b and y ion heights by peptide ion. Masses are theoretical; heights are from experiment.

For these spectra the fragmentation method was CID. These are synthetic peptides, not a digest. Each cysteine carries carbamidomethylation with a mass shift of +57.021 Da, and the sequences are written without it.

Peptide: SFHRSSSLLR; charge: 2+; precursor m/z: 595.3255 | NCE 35
175.119 184 y1
235.108 30 b2
288.179 58 y5 2+
288.203 58 y2
308.154 13 b5 2+
351.670 8 b6 2+
372.167 135 b3
395.186 72 b7 2+
401.287 90 y3
409.746 93 y7 2+
451.728 195 b8 2+
478.275 285 y8 2+
488.319 86 y4
508.270 228 b9 2+
528.268 185 b4
551.809 62 y9 2+
575.351 181 y5
615.300 41 b5
662.383 883 y6
702.332 50 b6
789.364 72 b7
818.484 38 y7
902.448 443 b8
955.543 11 y8
1015.532 999 b9
1102.612 1 y9

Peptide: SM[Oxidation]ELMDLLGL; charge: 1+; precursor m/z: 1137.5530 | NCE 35
364.117 11 b3
415.292 3 y4
477.201 33 b4
530.318 8 y5
608.242 40 b5
661.359 20 y6
723.269 93 b6
774.443 18 y7
836.353 323 b7
903.486 38 y8
949.437 999 b8
1006.458 464 b9
1050.521 3 y9

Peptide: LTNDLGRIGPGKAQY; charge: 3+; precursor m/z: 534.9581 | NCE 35
182.081 17 y1
215.139 88 b2
255.140 1 y4 2+
310.140 6 y2
329.182 7 b3
332.177 105 y6 2+
360.687 29 y7 2+
381.177 7 y3
385.711 25 b7 2+
417.229 10 y8 2+
442.253 46 b8 2+
444.209 66 b4
470.764 149 b9 2+
495.280 20 y9 2+
509.272 5 y4
519.291 1 b10 2+
523.791 191 y10 2+
547.801 6 b11 2+
557.293 40 b5
566.293 12 y5
580.333 190 y11 2+
611.849 6 b12 2+
614.314 4 b6
637.846 136 y12 2+
647.367 10 b13 2+
663.346 195 y6
694.868 999 y13 2+
711.397 69 b14 2+
720.367 86 y7
745.392 372 y14 2+
770.416 14 b7
833.452 15 y8
883.500 15 b8
940.521 33 b9
1046.574 1 y10
1094.595 1 b11

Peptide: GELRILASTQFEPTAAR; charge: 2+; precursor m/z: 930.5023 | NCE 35
300.155 27 b3
317.193 21 y3
418.241 12 y4
456.257 142 b4
460.235 3 y8 2+
471.274 42 b9 2+
515.294 999 y5
535.304 11 b10 2+
554.275 7 y10 2+
569.341 38 b5
589.794 4 y11 2+
608.838 11 b11 2+
644.336 75 y6
646.336 8 y12 2+
673.359 9 b12 2+
682.425 74 b6
721.886 5 b13 2+
753.462 96 b7
772.409 59 b14 2+
780.928 43 y14 2+
791.405 141 y7
840.494 69 b8
843.446 11 b16 2+
919.463 30 y8
941.541 29 b9
1020.511 168 y9
1069.600 102 b10
1107.543 341 y10
1178.580 428 y11
1216.668 117 b11
1291.664 344 y12
1345.711 924 b12
1404.748 280 y13
1442.764 3 b13
1543.812 25 b14
1560.849 2 y14
1614.849 30 b15
1685.886 121 b16